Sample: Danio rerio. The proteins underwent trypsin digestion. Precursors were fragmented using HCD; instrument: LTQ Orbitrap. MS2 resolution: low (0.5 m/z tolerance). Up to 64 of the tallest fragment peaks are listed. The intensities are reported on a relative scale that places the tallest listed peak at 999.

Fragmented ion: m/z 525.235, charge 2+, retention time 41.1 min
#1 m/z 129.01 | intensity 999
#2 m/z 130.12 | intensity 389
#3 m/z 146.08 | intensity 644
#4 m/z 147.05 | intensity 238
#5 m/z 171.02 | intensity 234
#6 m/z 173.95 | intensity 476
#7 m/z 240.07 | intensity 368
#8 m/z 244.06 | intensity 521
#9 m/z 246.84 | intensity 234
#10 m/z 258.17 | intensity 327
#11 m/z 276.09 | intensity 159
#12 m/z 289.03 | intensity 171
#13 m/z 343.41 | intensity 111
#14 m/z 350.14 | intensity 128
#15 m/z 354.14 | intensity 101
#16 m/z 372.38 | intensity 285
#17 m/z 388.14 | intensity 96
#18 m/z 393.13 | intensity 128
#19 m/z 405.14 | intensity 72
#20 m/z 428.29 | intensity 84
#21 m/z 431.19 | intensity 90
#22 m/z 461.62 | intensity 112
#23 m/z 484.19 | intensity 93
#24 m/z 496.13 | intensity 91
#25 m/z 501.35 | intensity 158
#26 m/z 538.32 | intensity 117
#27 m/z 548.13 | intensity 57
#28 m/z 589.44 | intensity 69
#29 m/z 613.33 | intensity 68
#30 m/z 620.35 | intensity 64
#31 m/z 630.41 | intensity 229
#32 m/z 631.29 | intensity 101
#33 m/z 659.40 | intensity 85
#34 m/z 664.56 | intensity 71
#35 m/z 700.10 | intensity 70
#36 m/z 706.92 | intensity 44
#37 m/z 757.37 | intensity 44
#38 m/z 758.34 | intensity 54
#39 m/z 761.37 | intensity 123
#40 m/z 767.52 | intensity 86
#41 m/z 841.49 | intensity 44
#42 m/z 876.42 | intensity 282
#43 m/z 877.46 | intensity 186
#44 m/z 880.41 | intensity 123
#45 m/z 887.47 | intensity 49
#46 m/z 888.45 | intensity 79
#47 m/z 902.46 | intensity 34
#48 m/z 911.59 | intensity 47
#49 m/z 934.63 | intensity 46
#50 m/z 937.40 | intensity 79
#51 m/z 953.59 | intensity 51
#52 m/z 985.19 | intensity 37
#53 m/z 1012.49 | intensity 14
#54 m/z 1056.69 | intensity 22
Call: (+42.01)-MDMEEKPK
Estimated confidence: 0.99
Competing matches: none found
Modified residues: acetylation on the N-terminus
Chemical formula: C43H72N10O16S2
Theoretical neutral mass: 1048.4569 Da
Intensity explained: 51%
Order taken from the database: P7-K8
Peak annotations: y1-H2O at 129.01, a1 at 146.08, b1 at 173.95, y2 at 244.06, b2 at 289.03, y3-H2O at 354.14, y3 at 372.38, y4-NH3 at 484.19, y4 at 501.35, y5-NH3 at 613.33, y5 at 630.41, y5 isotope at 631.29, y6 at 761.37, y7 at 876.42, y7 isotope at 877.46